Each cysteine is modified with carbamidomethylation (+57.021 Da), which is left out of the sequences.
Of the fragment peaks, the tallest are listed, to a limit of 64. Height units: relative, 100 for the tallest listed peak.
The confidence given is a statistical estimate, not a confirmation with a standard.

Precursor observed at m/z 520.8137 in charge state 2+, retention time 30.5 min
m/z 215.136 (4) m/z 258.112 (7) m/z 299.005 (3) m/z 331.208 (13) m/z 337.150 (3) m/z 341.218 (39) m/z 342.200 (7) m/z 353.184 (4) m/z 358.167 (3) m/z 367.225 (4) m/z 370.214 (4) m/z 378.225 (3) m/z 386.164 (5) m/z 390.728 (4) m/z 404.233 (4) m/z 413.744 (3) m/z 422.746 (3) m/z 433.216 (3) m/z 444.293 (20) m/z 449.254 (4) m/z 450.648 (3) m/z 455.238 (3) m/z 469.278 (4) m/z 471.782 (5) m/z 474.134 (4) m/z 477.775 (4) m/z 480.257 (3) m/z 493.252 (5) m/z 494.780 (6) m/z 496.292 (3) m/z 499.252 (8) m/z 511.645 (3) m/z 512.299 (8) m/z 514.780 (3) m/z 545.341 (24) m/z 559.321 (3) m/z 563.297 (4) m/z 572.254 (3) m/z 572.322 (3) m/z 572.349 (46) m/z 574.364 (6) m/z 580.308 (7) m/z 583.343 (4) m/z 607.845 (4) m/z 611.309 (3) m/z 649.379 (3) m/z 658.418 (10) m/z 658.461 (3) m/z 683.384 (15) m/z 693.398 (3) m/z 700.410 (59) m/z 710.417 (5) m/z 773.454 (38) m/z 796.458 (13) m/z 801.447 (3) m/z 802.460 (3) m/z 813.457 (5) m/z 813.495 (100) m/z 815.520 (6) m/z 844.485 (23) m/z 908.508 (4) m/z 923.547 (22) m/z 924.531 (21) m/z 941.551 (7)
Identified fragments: y3 = 331.208; b3 = 341.218; y4 = 444.293; b4 = 469.278; parent-17^2 = 512.299; y5 = 572.349; b5-17 = 580.308; y6-17 = 683.384; b6-17 = 693.398; y6 = 700.410; b6 = 710.417; y7 = 813.495; y8-17 = 924.531; y8 = 941.551
ID: VQLQQIVGR (99%)
PTMs: none | Theoretical neutral mass: 1039.6138 Da | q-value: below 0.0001 | Source protein: Threonylcarbamoyl-AMP synthase (CCNA_03501, A0A0H3CDG1) | Protein positions: 210-218 | Observed mass: 1039.613 Da

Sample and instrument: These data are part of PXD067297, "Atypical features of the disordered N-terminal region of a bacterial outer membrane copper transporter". The sample under study is from Caulobacter vibrioides NA1000. The sample: strain: NA1000; medium: PYE. Protein cleavage by trypsin. Data were collected on timsTOF Pro.